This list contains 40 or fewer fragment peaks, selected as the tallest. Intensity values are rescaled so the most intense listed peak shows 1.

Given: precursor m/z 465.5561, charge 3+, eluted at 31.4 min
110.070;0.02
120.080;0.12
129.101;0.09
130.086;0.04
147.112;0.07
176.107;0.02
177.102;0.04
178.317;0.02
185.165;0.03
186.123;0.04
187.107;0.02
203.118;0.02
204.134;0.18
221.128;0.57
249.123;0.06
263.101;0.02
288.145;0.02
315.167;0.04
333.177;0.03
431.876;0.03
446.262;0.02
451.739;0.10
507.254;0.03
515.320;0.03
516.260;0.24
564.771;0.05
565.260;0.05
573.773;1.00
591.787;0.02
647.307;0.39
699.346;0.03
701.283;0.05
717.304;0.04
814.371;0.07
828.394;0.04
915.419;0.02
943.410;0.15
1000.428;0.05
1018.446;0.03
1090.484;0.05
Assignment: TFDEGRNELEGK (prob. 0.99)
PTMs: none
Molecular formula: C58H91N17O23
Calculated monoisotopic mass: 1393.6474 Da
Error: -0.6 ppm
Bonds covered: 8 of 11
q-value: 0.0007
Neutral mass: 1393.646 Da
Fragment assignments: Imm-F at 120.080; y1-H2O at 129.101; y1-NH3 at 130.086; y1 at 147.112; y2-H2O at 186.123; y2-NH3 at 187.107; y2 at 204.134; a2 at 221.128; b2 at 249.123; int FD at 263.101; y3-H2O at 315.167; y3 at 333.177; y11^3+ at 431.876; y4 at 446.262; y8^2+ at 451.739; y9-H2O^2+ at 507.254; y9^2+ at 516.260; y10-H2O^2+ at 564.771; y10-NH3^2+ at 565.260; y10^2+ at 573.773; y11^2+ at 647.307

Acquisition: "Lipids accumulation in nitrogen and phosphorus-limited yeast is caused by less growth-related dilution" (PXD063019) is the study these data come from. The study's record names Yarrowia lipolytica and Rhodotorula toruloides. Recorded for this sample: strain: IFO0880; material: cells; method: label-free data-dependent acquisition, Orbitrap Fusion Lumos. Peptides were generated by digestion with trypsin. Fragmentation used: HCD.